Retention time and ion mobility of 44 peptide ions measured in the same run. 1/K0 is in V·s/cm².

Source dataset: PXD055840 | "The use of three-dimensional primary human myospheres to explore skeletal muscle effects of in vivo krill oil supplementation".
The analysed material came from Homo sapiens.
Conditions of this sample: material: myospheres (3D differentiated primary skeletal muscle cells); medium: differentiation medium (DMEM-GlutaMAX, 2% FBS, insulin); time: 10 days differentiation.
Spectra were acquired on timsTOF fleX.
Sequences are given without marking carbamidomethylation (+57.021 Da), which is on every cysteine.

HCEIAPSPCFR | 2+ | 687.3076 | 16.3 min | 0.931
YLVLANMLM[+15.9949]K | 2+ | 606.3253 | 34.4 min | 0.908
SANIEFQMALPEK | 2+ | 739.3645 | 30.9 min | 0.976
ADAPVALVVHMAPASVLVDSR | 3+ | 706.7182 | 36.7 min | 0.877
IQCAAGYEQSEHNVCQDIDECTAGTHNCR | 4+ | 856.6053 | 19.7 min | 1.005
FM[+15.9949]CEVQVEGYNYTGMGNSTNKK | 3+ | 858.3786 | 23.0 min | 1.017
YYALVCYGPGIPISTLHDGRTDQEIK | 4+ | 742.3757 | 31.7 min | 0.963
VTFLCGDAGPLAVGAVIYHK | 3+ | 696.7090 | 35.9 min | 0.992
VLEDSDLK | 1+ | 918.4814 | 12.9 min | 1.275
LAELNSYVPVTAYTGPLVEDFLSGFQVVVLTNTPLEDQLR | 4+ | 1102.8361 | 42.2 min | 1.271
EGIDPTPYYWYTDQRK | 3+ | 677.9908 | 29.1 min | 0.900
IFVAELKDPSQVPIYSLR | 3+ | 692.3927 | 33.5 min | 0.873
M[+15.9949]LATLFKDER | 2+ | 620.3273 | 20.4 min | 0.930
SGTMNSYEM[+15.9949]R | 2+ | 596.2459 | 9.1 min | 0.854
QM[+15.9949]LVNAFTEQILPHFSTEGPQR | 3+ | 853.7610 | 36.6 min | 0.970
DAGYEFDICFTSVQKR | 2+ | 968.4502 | 31.8 min | 1.127
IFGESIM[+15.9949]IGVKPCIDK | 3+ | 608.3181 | 29.2 min | 0.882
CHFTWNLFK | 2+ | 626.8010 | 31.4 min | 0.913
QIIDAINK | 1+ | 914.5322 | 17.4 min | 1.273
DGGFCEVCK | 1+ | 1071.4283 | 14.1 min | 1.275
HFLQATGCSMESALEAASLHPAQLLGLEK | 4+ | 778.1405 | 38.8 min | 1.000
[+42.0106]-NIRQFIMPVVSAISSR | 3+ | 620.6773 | 32.7 min | 0.928
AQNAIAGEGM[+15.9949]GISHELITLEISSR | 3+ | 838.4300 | 33.8 min | 1.079
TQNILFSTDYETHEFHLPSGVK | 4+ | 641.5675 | 32.0 min | 0.879
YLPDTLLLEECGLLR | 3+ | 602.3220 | 40.1 min | 0.859
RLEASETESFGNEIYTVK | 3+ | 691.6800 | 24.9 min | 0.925
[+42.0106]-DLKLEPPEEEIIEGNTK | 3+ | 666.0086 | 33.2 min | 0.916
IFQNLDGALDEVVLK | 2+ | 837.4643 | 37.7 min | 1.072
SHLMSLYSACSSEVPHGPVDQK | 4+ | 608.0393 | 22.4 min | 0.884
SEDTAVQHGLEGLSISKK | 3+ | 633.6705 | 20.8 min | 0.870
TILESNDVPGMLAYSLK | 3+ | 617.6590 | 36.4 min | 0.869
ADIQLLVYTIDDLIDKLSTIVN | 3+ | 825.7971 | 42.3 min | 0.933
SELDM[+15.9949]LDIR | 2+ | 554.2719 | 25.4 min | 0.859
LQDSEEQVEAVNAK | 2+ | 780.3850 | 13.8 min | 0.988
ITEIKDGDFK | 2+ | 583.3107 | 13.6 min | 0.866
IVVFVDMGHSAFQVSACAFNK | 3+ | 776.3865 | 35.7 min | 1.017
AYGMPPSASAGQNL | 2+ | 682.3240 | 25.7 min | 0.955
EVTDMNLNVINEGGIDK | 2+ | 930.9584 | 30.4 min | 1.096
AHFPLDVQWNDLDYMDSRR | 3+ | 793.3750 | 33.6 min | 0.967
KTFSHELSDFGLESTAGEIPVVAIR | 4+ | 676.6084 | 33.9 min | 0.945
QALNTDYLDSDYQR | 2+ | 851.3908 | 23.6 min | 1.033
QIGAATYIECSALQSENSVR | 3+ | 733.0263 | 30.4 min | 0.977
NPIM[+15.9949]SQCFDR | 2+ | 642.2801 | 15.6 min | 0.893
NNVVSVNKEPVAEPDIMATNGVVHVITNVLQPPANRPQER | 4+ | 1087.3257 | 36.9 min | 1.195